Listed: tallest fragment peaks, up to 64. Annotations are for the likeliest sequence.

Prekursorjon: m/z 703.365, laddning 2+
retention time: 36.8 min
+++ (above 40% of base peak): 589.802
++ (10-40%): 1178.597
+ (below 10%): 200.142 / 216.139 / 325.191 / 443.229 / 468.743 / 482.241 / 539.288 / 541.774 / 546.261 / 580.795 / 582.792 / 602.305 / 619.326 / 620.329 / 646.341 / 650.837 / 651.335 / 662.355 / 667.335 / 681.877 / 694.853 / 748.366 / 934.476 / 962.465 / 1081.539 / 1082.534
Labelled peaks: y4 = 619.326 | y5 +E = 748.366 | y7 +SV = 934.476 | y8 +F = 1081.539 | y9 +P = 1178.597 | y9++ = 589.802 | y10++ +I = 646.341 | b3 +NIP = 325.191 | y4-NH3 = 602.305 | y9-H2O++ = 580.795 | a2 = 200.142 | prec-NH3++ = 694.853 | y8 isotope = 1082.534
Leading candidate: NIPFSVENKW[+15.9949]R
Reliability: 70%
Other contenders: something else - 30%
Precursor neutral mass: 1404.715 Da

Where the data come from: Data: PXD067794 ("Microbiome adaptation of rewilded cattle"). Taxonomy: Bos taurus. The digestion used trypsin. The instrument in this experiment was timsTOF Pro.